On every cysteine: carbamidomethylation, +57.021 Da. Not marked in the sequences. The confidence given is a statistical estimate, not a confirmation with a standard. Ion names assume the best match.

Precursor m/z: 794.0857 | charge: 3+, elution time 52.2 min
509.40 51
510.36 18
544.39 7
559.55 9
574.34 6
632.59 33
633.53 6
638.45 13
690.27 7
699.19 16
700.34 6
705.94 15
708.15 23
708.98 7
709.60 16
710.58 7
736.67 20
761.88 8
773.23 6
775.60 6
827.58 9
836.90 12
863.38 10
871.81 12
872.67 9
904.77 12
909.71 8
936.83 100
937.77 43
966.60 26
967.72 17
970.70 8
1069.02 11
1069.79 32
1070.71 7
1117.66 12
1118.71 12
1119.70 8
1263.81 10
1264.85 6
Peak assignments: 509.40 -> y5, 638.45 -> y6 +E, 709.60 -> y7 +A, 909.71 -> y9 +LS, 966.60 -> y10 +G, 1263.81 -> y13 +PSI, 632.59 -> y13^2+, 705.94 -> y14^2+ +M(ox), 574.34 -> b5, 970.70 -> b9, 559.55 -> b10^2+ +M(ox), 708.15 -> b13^2+ +PSI, 736.67 -> b14^2+ +G, 836.90 -> b16^2+ +LS, 936.83 -> b18^2+ +AE, 1069.02 -> b21^2+ +PPA, 699.19 -> b13-18^2+, 827.58 -> b16-18^2+, 1117.66 -> b10 or b22^2+, 510.36 -> y5 13C, 710.58 -> y7 13C, 967.72 -> y10 13C, 1264.85 -> y13 13C
Rank 1: KQSTEPSIVM(ox)PSIGLSAEPPAPK
Confidence: 90%
Mods: oxidation on M10 | Elemental formula: C104H174N26O35S | Calculated monoisotopic mass: 2379.2356 Da | Bonds covered: 9 of 22 | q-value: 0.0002 | Protein: Microtubule-associated protein 2 (Map2, P20357) | Neutral mass: 2379.235 Da

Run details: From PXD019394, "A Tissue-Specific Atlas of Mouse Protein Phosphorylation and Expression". Material from Mus musculus was analysed. Sample details: run type: fraction series; material: brain; extract: whole proteome, in-gel tryptic digest; fraction: 2. Digestion: trypsin. Measured on LTQ Orbitrap (CID). Fragment m/z values are accurate only to about 0.5.